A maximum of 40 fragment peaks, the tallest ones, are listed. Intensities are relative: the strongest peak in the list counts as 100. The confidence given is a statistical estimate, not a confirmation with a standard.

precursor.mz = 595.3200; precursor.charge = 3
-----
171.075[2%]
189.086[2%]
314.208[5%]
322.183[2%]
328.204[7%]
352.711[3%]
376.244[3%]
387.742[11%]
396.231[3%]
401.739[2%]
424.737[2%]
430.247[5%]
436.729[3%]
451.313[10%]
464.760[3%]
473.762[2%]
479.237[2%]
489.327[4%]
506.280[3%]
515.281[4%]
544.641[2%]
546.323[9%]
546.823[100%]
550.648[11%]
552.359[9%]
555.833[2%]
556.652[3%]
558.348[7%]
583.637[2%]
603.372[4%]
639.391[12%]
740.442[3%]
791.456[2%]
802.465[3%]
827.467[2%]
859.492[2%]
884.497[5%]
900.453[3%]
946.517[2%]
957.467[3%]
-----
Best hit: [iTRAQ8plex]-ALS[Phospho]PFGSTSTK[iTRAQ8plex] (confident, 99%)
Modified residues: an iTRAQ 8-plex tag on the N-terminus, phosphorylation on S3 and an iTRAQ 8-plex tag on K11; Matched intensity: 26%; From protein: PDZ domain-containing protein (PHATRDRAFT_50157, B7GD52); Organism: Phaeodactylum tricornutum; Neutral mass: 1782.938 Da; Residues whose order the peaks leave open: S3-F5
Fragment ions: 376.244 = b1, 451.313 = y1, 489.327 = b2, 552.359 = y2, 558.348 = b3-H3PO4, 639.391 = y3, 740.442 = y4, 802.465 = b5-H3PO4, 827.467 = y5, 859.492 = b6-H3PO4, 884.497 = y6, 900.453 = b5, 946.517 = b7-H3PO4, 957.467 = b6

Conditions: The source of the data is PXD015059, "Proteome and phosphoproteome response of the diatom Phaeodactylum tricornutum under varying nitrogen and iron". Organism(s): Phaeodactylum tricornutum. The peptides result from digestion with trypsin. Instrument of acquisition: LTQ Orbitrap Velos.